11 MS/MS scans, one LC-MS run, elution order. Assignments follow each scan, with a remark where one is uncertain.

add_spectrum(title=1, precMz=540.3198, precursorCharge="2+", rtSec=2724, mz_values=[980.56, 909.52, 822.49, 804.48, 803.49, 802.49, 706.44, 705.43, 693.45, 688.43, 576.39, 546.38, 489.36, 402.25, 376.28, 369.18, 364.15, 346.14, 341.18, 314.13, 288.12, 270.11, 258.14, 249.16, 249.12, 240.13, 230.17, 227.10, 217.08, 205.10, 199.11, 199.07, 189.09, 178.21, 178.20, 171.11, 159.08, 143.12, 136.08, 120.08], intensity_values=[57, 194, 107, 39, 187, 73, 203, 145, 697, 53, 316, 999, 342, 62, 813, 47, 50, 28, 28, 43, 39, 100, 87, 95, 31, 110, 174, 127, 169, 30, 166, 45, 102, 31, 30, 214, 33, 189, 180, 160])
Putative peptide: VASEFGLK(+229.16) (0.99)
Chemical formula: C47[13C]4H83N10[15N]O14
Monoisotopic mass: 1078.6226 Da
Precursor error: +2.3 ppm
Species: Mus musculus
Order not fixed by the main ion series: none
Fragment annotation: y3+ at 546.38 | y1+ at 376.28 | y4+ at 693.45 | y2+ at 489.36 | b2+ at 171.11 | y6+ at 909.52 | a2+ at 143.12 | cleaved tag at 230.17 | internal SE at 217.08 | Imm-F at 120.08 | b3-H2O+ at 240.13 | y5+ at 822.49 | internal SE-CO at 189.09 | internal ASE-H2O at 270.11 | b3+ at 258.14 | y7+ at 980.56 | internal SEF at 364.15 | b4-H2O+ at 369.18 | internal SE-H2O at 199.07 | y5-H2O+ at 804.48 | internal ASE at 288.12 | internal AS at 159.08 | internal FG at 205.10 | internal SEF-H2O at 346.14

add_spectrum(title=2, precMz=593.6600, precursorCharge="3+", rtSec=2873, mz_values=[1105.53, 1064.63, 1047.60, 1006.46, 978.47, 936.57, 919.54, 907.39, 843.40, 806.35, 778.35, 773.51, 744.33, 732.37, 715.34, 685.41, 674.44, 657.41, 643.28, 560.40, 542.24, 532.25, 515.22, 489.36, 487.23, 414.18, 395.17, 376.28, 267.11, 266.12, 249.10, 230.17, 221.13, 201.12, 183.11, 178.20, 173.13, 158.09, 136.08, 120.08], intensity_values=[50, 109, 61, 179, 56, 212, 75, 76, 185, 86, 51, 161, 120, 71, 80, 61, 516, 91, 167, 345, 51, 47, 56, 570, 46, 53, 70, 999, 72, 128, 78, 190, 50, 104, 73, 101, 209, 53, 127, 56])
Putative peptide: VTTFEHQYVNAIK(+229.16) (0.99)
Chemical formula: C79[13C]4H128N19[15N]O23
Monoisotopic mass: 1777.9566 Da
Precursor error: +0.9 ppm
Species: Mus musculus
Order not fixed by the main ion series: V1-T2, T3-H6
Fragment annotation: y1+ at 376.28 | y2+ at 489.36 | y4+ at 674.44 | y3+ at 560.40 | y6+ at 936.57 | a2+ at 173.13 | cleaved tag at 230.17 | b7+ at 843.40 | b8+ at 1006.46 | y5+ at 773.51 | internal HQ at 266.12 | Imm-Y at 136.08 | y7+ at 1064.63 | b2+ at 201.12 | y4-NH3+ at 657.41 | b6+ at 715.34 | internal EH-H2O at 249.10 | y6-NH3+ at 919.54 | b2-H2O+ at 183.11 | internal EH at 267.11 | internal EHQ at 395.17 | y7-NH3+ at 1047.60 | internal TFEH at 515.22 | a8+ at 978.47 | Imm-F at 120.08 | internal FEH at 414.18 | internal FEHQ at 542.24 | b9+ at 1105.53

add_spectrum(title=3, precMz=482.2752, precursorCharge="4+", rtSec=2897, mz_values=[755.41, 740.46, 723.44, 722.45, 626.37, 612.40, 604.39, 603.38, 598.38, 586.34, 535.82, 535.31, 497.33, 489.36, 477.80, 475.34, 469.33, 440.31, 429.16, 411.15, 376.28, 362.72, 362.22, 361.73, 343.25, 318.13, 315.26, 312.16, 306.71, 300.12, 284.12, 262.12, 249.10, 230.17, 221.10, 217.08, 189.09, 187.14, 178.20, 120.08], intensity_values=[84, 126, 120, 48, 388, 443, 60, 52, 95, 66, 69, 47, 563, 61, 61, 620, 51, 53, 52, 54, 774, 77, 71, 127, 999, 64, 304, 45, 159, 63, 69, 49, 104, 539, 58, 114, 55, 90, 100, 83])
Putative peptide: (+229.16)-IPGEETDTIQHVK(+229.16) isolated at M+1 (0.99)
Chemical formula: C79[13C]8H143N19[15N]2O27
Monoisotopic mass: 1924.0671 Da
Species: Mus musculus
Order not fixed by the main ion series: T8-I9
Fragment annotation: b1+ at 343.25 | y1+ at 376.28 | y2+ at 475.34 | b3+ at 497.33 | cleaved tag at 230.17 | y3+ at 612.40 | b4+ at 626.37 | a1+ at 315.26 | y3++ at 306.71 | y4+ at 740.46 | y4-NH3+ at 723.44 | internal TD at 217.08 | a4+ at 598.38 | b5+ at 755.41 | y4-NH3++ 13C at 362.72 | y4-NH3++ at 362.22 | y7++ 13C at 535.82 | internal PGE at 284.12 | internal TDT at 318.13 | internal TDT-H2O at 300.12 | y6++ at 477.80 | internal TD-CO at 189.09 | b2+ at 440.31 | a3+ at 469.33 | y4-H2O+ at 722.45 | y7++ at 535.31

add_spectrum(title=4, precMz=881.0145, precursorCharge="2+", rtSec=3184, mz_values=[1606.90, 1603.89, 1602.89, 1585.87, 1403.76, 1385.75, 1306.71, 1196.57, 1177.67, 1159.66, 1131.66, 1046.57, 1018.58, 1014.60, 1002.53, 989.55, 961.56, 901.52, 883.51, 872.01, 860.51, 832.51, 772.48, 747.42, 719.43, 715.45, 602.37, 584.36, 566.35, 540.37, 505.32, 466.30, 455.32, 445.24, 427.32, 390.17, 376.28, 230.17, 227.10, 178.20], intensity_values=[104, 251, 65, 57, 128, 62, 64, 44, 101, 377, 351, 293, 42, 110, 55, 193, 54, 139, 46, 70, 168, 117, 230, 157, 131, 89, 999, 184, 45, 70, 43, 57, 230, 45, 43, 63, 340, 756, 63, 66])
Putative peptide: K(+229.16)PEYLEGLPEK(+229.16) (0.99)
Chemical formula: C76[13C]8H135N15[15N]2O23
Monoisotopic mass: 1760.0126 Da
Precursor error: +1.1 ppm
Order not fixed by the main ion series: none
Fragment annotation: y3+ at 602.37 | cleaved tag at 230.17 | b8+ at 1159.66 | a8+ at 1131.66 | y1+ at 376.28 | b7+ at 1046.57 | y5+ at 772.48 | b2+ at 455.32 | b6+ at 989.55 | b3+ at 584.36 | b5+ at 860.51 | b4+ at 747.42 | y6+ at 901.52 | a4+ at 719.43 | y10+ at 1403.76 | a5+ at 832.51 | y7+ at 1014.60 | y8+ at 1177.67 | y4+ at 715.45 | prec-H2O++ at 872.01 | y9+ at 1306.71 | internal PEY at 390.17 | internal PE at 227.10 | b10+ at 1385.75 | a6+ at 961.56 | y6-H2O+ at 883.51 | b3-H2O+ at 566.35 | y2+ at 505.32 | a2+ at 427.32 | a7+ at 1018.58

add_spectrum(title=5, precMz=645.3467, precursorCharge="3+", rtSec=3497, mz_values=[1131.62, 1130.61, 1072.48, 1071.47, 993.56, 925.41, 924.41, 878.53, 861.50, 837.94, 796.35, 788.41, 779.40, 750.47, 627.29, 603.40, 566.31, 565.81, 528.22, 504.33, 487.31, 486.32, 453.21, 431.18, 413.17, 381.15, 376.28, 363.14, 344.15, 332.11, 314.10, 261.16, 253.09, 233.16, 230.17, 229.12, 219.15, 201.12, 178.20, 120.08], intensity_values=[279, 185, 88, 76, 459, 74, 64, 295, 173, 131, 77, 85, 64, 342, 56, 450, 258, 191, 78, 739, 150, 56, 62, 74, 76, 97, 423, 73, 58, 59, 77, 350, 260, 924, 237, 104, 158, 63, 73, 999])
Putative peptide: LFVEDSIHDQFVQK(+229.16) (0.99)
Chemical formula: C86[13C]4H137N20[15N]O26
Monoisotopic mass: 1933.0148 Da
Precursor error: +1.8 ppm
Species: Mus musculus
Order not fixed by the main ion series: L1-F2, V3-I7
Fragment annotation: Imm-F at 120.08 | a2+ at 233.16 | y2+ at 504.33 | y6+ at 993.56 | y3+ at 603.40 | y1+ at 376.28 | b2+ at 261.16 | y4+ at 750.47 | y5+ at 878.53 | internal HD at 253.09 | y7++ 13C at 566.31 | cleaved tag at 230.17 | y7++ at 565.81 | y7+ at 1130.61 | y5-NH3+ at 861.50 | y2-NH3+ at 487.31 | internal VE at 229.12 | internal HDQ at 381.15 | internal HDQF at 528.22 | internal EDS-H2O at 314.10 | internal VEDS at 431.18 | internal SI at 201.12 | internal DSIH at 453.21 | internal EDS at 332.11 | internal VED at 344.15 | y2-H2O+ at 486.32

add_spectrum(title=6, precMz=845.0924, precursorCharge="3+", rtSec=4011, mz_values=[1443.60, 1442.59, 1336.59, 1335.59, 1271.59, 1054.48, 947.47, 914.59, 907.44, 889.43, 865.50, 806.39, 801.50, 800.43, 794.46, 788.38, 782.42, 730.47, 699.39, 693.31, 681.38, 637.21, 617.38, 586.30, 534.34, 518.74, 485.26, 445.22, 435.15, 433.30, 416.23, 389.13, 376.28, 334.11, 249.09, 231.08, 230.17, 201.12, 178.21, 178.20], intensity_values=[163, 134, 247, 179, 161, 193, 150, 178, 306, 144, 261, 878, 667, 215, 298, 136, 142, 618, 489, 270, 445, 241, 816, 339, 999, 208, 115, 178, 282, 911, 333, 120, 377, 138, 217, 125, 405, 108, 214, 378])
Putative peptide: (+229.16)-ADC(+57.02)TITM(+31.99)ADSDLLALM(+15.99)TGK(+229.16) (0.85)
Chemical formula: C99[13C]8H183N23[15N]2O38S3
Monoisotopic mass: 2532.2527 Da
Precursor error: +1.1 ppm
Species: Mus musculus
Order not fixed by the main ion series: A1-D2, C3-M7, A8-D11
Fragment annotation: y3+ at 534.34 | y2+ at 433.30 | y4-CH4SO+ at 617.38 | y6-CH4SO+ at 801.50 | y5-CH4SO+ at 730.47 | y4+ at 681.38 | cleaved tag at 230.17 | y1+ at 376.28 | b2+ at 416.23 | y5+ at 794.46 | y6+ at 865.50 | b7+ at 1054.48 | y7-CH4SO+ at 914.59 | b11+ 13C at 1443.60 | b11+ at 1442.59 | internal ADSD at 389.13

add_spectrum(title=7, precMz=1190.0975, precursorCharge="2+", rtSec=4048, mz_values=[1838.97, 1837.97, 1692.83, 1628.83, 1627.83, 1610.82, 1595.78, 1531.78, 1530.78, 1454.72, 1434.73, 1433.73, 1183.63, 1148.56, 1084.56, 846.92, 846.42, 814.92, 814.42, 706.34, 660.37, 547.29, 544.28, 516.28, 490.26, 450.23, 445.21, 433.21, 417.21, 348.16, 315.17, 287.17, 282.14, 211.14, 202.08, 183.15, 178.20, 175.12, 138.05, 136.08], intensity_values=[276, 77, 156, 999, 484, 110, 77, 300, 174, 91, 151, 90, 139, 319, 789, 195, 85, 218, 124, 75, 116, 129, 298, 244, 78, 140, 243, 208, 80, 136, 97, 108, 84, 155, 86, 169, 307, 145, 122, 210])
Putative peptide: YSGGLPLPPSYVPVVM(+15.99)SELSDR (0.60)
Fragment annotation: y10-CH4SO+ at 1084.56 | y15-CH4SO+ at 1627.83 | y10+ at 1148.56 | y14-CH4SO+ 13C at 1531.78 | y15-CH4SO++ 13C at 814.92 | Imm-Y at 136.08 | y14-CH4SO+ at 1530.78 | y13-CH4SO+ 13C at 1434.73 | y1+ at 175.12 | y11-CH4SO+ at 1183.63 | y15-CH4SO++ at 814.42 | y13-CH4SO+ at 1433.73 | y15++ at 846.42 | y4+ at 490.26 | y17-CH4SO+ at 1837.97 | y6+ at 706.34

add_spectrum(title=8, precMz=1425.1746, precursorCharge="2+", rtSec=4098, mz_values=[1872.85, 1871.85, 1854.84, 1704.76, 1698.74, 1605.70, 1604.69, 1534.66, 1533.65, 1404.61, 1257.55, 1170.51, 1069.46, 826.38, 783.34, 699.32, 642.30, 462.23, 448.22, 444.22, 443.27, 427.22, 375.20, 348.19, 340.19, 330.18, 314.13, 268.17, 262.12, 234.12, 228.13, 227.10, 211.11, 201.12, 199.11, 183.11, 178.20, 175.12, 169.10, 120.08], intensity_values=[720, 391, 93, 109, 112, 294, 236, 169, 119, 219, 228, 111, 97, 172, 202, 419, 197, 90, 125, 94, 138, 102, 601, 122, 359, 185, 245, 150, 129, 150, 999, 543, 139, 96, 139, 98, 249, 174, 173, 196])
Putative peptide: LNFLSPELPAVAEFSTNETM(+15.99)GHSADR (0.55)
Fragment annotation: b2+ at 228.13 | y18-CH4SO+ 13C at 1872.85 | b3+ at 375.20 | y18-CH4SO+ at 1871.85 | internal PEL at 340.19 | y15-CH4SO+ 13C at 1605.70 | internal SPE at 314.13 | y15-CH4SO+ at 1604.69 | y12-CH4SO+ at 1257.55 | y13-CH4SO+ at 1404.61 | y6+ at 642.30 | Imm-F at 120.08 | internal FLS-H2O at 330.18 | y1+ at 175.12 | y8-CH4SO+ at 826.38 | y14-CH4SO+ 13C at 1534.66 | internal PAV at 268.17 | b2-NH3+ at 211.11 | y4+ at 448.22 | internal FLS at 348.19 | y14-CH4SO+ at 1533.65 | y11-CH4SO+ at 1170.51 | internal LSPE at 427.22 | y10-CH4SO+ at 1069.46 | internal NFLS at 462.23

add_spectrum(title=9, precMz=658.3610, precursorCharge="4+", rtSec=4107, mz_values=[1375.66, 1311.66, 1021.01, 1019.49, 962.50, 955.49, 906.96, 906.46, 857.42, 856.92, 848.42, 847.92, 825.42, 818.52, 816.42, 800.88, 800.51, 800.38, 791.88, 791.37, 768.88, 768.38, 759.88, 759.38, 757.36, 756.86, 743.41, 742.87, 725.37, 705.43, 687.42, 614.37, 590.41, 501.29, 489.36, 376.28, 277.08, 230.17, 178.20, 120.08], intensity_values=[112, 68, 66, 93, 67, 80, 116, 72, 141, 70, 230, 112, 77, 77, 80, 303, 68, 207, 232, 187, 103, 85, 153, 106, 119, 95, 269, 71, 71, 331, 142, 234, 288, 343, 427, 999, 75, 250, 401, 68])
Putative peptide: (+229.16)-AAELEM(+15.99)ELNEHSLVIDTLK(+229.16) isolated at M+1 (0.99)
Chemical formula: C109[13C]8H195N25[15N]2O38S
Monoisotopic mass: 2628.4086 Da
Species: Mus musculus
Order not fixed by the main ion series: A1-E3, M6-E7, L8-E10
Fragment annotation: y1+ at 376.28 | y2+ at 489.36 | b3+ at 501.29 | y4+ at 705.43 | b12++ 13C at 800.88 | y3+ at 590.41 | b5+ at 743.41 | cleaved tag at 230.17 | b4+ at 614.37 | b12-H2O++ 13C at 791.88 | b13-H2O++ 13C at 848.42 | b12++ at 800.38 | b12-H2O++ at 791.37 | y4-H2O+ at 687.42 | b13++ 13C at 857.42 | b11++ 13C at 757.36 | b14++ 13C at 906.96 | b10+ at 1375.66 | b13-H2O++ at 847.92 | b11++ at 756.86 | b7+ at 1019.49 | b7-CH4SO+ at 955.49 | y5+ at 818.52 | internal EM(+15.99) at 277.08 | b14++ at 906.46 | b13++ at 856.92 | y5-H2O+ at 800.51 | b10-CH4SO+ at 1311.66

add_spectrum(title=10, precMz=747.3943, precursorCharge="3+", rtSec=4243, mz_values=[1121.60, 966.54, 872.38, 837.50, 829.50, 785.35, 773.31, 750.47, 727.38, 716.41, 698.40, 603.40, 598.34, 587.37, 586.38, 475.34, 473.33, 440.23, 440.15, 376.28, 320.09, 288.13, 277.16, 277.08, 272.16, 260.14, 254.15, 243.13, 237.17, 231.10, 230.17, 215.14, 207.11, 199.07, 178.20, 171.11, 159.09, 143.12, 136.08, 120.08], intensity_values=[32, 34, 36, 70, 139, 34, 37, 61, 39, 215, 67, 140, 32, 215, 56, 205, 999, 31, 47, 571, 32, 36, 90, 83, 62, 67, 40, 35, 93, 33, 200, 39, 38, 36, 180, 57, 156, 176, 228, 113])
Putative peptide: EGTIGDM(+15.99)AVLGITESFQVK(+229.16) (0.90)
Chemical formula: C95[13C]4H163N22[15N]O33S
Monoisotopic mass: 2239.1609 Da
Precursor error: +0.1 ppm
Species: Mus musculus
Order not fixed by the main ion series: E1-T13
Fragment annotation: y1+ at 376.28 | y2+ at 475.34 | cleaved tag at 230.17 | y3+ at 603.40 | Imm-F at 120.08 | y5+ at 837.50 | internal GTI at 272.16 | y4+ at 750.47 | y3-NH3+ at 586.38 | internal GTI-H2O at 254.15 | b8-H2O+ at 773.31 | b9-H2O+ at 872.38 | y6+ at 966.54 | internal GDM(+15.99) at 320.09

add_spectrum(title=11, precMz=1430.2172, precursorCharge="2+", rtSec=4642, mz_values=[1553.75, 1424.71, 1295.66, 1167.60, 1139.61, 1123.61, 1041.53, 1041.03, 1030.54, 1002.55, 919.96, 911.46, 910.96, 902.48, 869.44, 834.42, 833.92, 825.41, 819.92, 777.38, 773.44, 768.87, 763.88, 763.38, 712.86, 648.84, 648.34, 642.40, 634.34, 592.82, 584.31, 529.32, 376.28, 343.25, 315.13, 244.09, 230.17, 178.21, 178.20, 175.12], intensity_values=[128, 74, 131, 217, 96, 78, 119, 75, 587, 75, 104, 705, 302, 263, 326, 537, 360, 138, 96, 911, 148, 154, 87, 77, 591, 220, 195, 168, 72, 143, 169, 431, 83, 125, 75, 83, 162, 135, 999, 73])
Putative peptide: (+229.16)-LADLMEQHQEELATIEALDAGAVY (0.99)
Chemical formula: C122[13C]4H200N29[15N]O43S
Monoisotopic mass: 2858.4211 Da
Precursor error: -0.4 ppm
Species: Mus musculus
Order not fixed by the main ion series: A2-D3, I15-E16, A17-Y24
Fragment annotation: b14-NH3++ at 911.46 | b7+ at 1030.54 | b12++ 13C at 834.42 | b3+ at 529.32 | b12++ at 833.92 | b13++ at 869.44 | b14-H2O++ at 910.96 | b6+ at 902.48 | b8+ at 1167.60 | b4+ at 642.40 | cleaved tag at 230.17 | b5+ at 773.44 | b12-NH3++ at 825.41 | b9+ at 1295.66 | b11+ at 1553.75 | b1+ at 343.25 | b16++ 13C at 1041.53 | b14++ at 919.96 | a8+ at 1139.61 | internal DAG at 244.09 | internal DAGA at 315.13 | b16++ at 1041.03 | a7+ at 1002.55 | b10+ at 1424.71

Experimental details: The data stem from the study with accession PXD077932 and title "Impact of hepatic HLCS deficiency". This sample is of Mus musculus origin. Recorded for this sample: run type: fraction series; material: liver; genotype: Hlcs floxed; time: 24 h fasted; tmt mix: eGFP-injected control and iCre-injected Hlcs liver knockout; fraction: 14. Proteins were cut into peptides with trypsin. Spectra from Orbitrap Fusion Lumos, fragmentation method HCD.